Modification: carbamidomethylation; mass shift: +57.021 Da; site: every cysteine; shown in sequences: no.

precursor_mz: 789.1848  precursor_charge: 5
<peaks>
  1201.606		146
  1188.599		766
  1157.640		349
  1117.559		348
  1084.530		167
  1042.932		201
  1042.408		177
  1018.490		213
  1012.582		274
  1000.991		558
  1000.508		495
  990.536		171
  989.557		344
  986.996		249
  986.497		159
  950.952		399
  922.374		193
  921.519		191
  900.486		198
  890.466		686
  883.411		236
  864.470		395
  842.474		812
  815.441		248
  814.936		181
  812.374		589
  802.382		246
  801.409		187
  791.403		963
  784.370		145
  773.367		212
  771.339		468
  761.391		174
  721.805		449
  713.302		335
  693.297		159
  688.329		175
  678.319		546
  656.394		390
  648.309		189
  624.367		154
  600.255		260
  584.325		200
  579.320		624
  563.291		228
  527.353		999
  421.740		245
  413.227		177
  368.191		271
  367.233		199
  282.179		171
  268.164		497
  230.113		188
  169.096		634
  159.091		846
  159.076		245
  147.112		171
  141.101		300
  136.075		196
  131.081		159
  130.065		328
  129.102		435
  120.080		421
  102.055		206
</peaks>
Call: AKHTQENCETWGVN[+0.9840]GETGTLVDMKELGIWEPLAVK (strong)
Modified residues: deamidation on N14 | Molecular formula: C172H269N45O57S2 | Calculated mass: 3940.8975 Da | Mass error: -2.5 ppm | Backbone bonds with an ion: 11 of 34 | Source protein: T-complex protein 1 subunit gamma (CCT3, P49368) | Residues: 468-502 | Measured neutral mass: 3940.888 Da | Stretches of unproven order: A1-T10, N14-L20, D22-L26, G27-I28, P31-V34
Annotation: 147.11 y1; 527.35 y5; 656.39 y6; 842.47 y7; 421.74 y7²⁺; 1012.58 y9; 814.94 y14²⁺; 864.47 y15²⁺; 600.26 b10²⁺; 693.30 b11²⁺; 721.81 b12²⁺; 771.34 b13²⁺; 129.10 y1-H2O; 413.23 y7-NH3²⁺; 678.32 b6-NH3; 1042.93 b19-NH3²⁺; 282.18 PLA internal; 102.06 E immonium; 159.09 W immonium; 815.44 y14²⁺ 13C

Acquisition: The sample comes from Homo sapiens. Sample conditions: extract: whole proteome; method: triplex SILAC (light/medium/heavy), basic reversed-phase fractionation, Q Exactive; silac mix: light lenalidomide 1 uM, medium lenalidomide 10 uM, heavy DMSO; fraction: 18. The protease here was trypsin. Dissociation method: HCD.